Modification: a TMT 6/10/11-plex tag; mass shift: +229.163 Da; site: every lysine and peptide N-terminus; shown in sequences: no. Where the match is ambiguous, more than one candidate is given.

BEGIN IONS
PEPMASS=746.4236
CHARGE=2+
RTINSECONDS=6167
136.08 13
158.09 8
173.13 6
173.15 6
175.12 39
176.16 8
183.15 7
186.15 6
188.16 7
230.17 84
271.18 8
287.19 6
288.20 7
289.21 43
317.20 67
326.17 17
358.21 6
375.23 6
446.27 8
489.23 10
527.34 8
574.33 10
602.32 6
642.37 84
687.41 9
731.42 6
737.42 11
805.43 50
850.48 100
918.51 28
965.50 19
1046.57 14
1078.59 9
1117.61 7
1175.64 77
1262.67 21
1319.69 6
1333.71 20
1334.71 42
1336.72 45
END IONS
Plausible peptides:
1) SPLDYLQASLR | confident
PTMs: only the fixed ones; Formula: C64[13C]4H111N16[15N]O20; Theoretical neutral mass: 1490.8296 Da; Explained intensity: 80%; Source protein: GH04973p (Dmel\CG10194, Q9VIV6); Taxon: Drosophila melanogaster; Observed mass: 1490.833 Da
Interpreted peaks: y1 (175.12); y2 (288.20); y3 (375.23); y4 (446.27); y5 (574.33); y6 (687.41); y7 (850.48); y8 (965.50); y9 (1078.59); y10 (1175.64); b1 (317.20); b3 (527.34); b4 (642.37); b5 (805.43); b6 (918.51); b7 (1046.57); b8 (1117.61); y1-NH3 (158.09); y2-NH3 (271.18); y3-NH3 (358.21); a1 (289.21); precursor-H2O²⁺ (737.42); internal PLD (326.17); internal PLDY (489.23); internal PLDYL (602.32); immonium Y (136.08); whole tag (230.17)

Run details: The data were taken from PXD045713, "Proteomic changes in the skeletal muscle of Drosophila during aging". The sample was prepared from Drosophila melanogaster. The peptides result from digestion with trypsin. The peptide ions were fragmented by HCD; the mass spectrometer was Orbitrap Fusion.